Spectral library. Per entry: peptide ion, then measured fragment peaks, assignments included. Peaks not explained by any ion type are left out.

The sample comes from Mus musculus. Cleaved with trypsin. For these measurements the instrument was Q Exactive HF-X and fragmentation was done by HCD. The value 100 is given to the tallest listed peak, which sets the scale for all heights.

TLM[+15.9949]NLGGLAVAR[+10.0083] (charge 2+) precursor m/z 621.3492
[86.097, 100] = immonium L/I
[87.056, 5] = immonium N
[187.144, 44] = a2+
[215.139, 20] = b2+
[242.150, 12] = internal GLA
[256.165, 8] = y2+
[262.086, 16] = internal M[+15.9949]N
[355.235, 5] = y3+
[362.173, 5] = b3+
[375.169, 7] = internal LM[+15.9949]N
[426.269, 8] = y4+
[476.215, 5] = b4+
[514.282, 3] = y10++
[539.351, 3] = y5+
[589.306, 3] = b5+
[596.378, 9] = y6+
[653.398, 63] = y7+
[766.482, 12] = y8+
[880.528, 21] = y9+
[963.565, 7] = y10-CH4SO+
[1027.562, 7] = y10+
Match confidence: almost certain, 99%

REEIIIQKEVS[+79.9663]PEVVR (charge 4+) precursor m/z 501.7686
[158.092, 3] = y1-NH3+
[175.119, 20] = y1+
[242.150, 13] = internal IQ
[257.161, 5] = y2-NH3+
[274.187, 16] = y2+
[286.151, 5] = b2+
[300.180, 5] = y5++
[373.256, 30] = y3+
[387.198, 9] = a3+
[415.193, 66] = b3+
[484.288, 7] = y4-H2O+
[499.286, 4] = internal IQKE
[528.278, 100] = b4+
[613.366, 19] = a5+
[633.363, 10] = y11-H3PO4++
[641.361, 63] = b5+
[726.450, 3] = a6+
[736.432, 5] = b6-H2O+
[754.446, 8] = b6+
[766.350, 3] = y6+
[767.441, 22] = y7-H3PO4+
[882.500, 4] = b7+
[896.482, 27] = y8-H3PO4+
[994.451, 1] = y8+
[1024.580, 13] = y9-H3PO4+
Match confidence: almost certain, 98%

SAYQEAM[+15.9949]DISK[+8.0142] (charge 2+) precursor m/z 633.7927
[131.082, 16] = a2+
[136.076, 100] = immonium Y
[159.077, 11] = b2+
[242.159, 10] = y2+
[292.129, 18] = internal YQ
[322.140, 4] = b3+
[355.243, 4] = y3+
[421.174, 2] = internal YQE
[464.220, 5] = y8-H2O++
[470.272, 3] = y4+
[624.348, 4] = y6-CH4SO+
[688.343, 9] = y6+
[753.387, 7] = y7-CH4SO+
[799.374, 2] = y7-H2O+
[817.385, 14] = y7+
[928.417, 7] = y8-NH3+
[945.443, 6] = y8+
[1044.502, 2] = y9-CH4SO+
[1108.509, 3] = y9+
Match confidence: almost certain, 99%